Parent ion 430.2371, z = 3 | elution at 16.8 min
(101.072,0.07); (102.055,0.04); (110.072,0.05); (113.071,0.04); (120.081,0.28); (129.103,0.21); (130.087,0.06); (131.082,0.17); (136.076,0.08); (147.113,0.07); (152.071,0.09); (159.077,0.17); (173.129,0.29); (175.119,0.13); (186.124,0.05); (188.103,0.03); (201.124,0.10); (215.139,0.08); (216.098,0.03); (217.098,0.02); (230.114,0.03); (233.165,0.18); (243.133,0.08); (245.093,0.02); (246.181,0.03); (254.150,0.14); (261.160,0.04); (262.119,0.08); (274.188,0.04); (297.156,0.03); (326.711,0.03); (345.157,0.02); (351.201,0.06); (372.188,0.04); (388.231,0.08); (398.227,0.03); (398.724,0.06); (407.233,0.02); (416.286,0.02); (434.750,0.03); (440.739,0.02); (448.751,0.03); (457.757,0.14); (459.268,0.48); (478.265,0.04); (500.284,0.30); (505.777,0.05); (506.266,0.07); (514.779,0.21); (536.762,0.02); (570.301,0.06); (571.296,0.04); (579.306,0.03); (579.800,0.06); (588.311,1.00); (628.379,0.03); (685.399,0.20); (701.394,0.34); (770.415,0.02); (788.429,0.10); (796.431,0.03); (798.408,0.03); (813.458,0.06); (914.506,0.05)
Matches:
- IFNTQGKPVER (very high)
PTMs: none | Chemical formula: C57H93N17O17 | Precursor error: -3.1 ppm | Matched intensity: 51% | Backbone bonds with an ion: 8 of 10 | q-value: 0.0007 | Measured neutral mass: 1287.689 Da
Ions assigned: 588.31 y10++, 500.28 y4+, 120.08 F immonium, 514.78 y9++, 685.40 y6+, 233.17 a2+, 457.76 y8++, 175.12 y1+, 262.12 int FN, 506.27 y9-NH3++, 101.07 Q immonium, 813.46 y7+, 579.80 y10-NH3++, 398.72 y7-NH3++, 186.12 int GK, 505.78 y9-H2O++, 914.51 y8+, 261.16 b2+, 102.06 E immonium, 188.10 int NT-CO, 579.31 y10-H2O++, 628.38 y5+, 448.75 y8-H2O++, 230.11 int TQ, 796.43 y7-NH3+, 216.10 int NT, 398.23 y7-H2O++, 407.23 y7++

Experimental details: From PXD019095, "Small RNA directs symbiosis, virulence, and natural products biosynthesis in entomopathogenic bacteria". Sample species: Photorhabdus laumondii. Digestion protease: trypsin. Measurements were performed with Q Exactive as the instrument.